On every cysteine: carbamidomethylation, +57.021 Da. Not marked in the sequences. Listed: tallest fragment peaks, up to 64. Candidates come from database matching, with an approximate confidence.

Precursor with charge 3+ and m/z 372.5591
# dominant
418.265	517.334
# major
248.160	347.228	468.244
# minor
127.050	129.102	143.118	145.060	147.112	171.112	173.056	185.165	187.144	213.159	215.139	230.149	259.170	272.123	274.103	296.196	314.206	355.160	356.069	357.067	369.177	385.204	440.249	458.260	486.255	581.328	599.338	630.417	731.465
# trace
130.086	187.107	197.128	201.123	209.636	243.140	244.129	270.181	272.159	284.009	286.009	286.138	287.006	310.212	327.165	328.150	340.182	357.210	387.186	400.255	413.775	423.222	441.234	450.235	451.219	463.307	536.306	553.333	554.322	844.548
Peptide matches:
1) GDVLTIVAVTK: almost certain, 99%
Molecular formula: C50H90N12O16
Error: -3.9 ppm
Intensity explained: 81%
Bond coverage: 9 of 10
Protein's organism: Homo sapiens
Order taken from the database: G1-D2
Annotated peaks:
mz,ion
129.10,y(1)-H2O
130.09,y(1)-NH3
143.12,internal VA-CO
145.06,a(2)
147.11,y(1)
171.11,internal VA
173.06,b(2)
185.17,internal VL-CO
187.14,internal LT-CO
197.13,internal LT-H2O
201.12,y(4)-NH3^2
209.64,y(4)^2
213.16,internal VL
215.14,internal LT
230.15,y(2)-H2O
244.13,a(3)
248.16,y(2)
259.17,y(5)^2
270.18,internal VAV
272.12,b(3)
272.16,internal AVT
296.20,internal VLT-H2O
314.21,internal VLT
347.23,y(3)
357.21,a(4)
385.20,b(4)
400.26,y(4)-H2O
413.78,y(8)-H2O^2
418.27,y(4)
458.26,a(5)
463.31,y(9)-H2O^2
468.24,b(5)-H2O
486.26,b(5)
517.33,y(5)
581.33,b(6)-H2O
599.34,b(6)
630.42,y(6)
731.47,y(7)
844.55,y(8)

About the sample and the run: The sample analysed here came from Homo sapiens. The protein sample was treated with trypsin for digestion. The peptide ions were fragmented by HCD.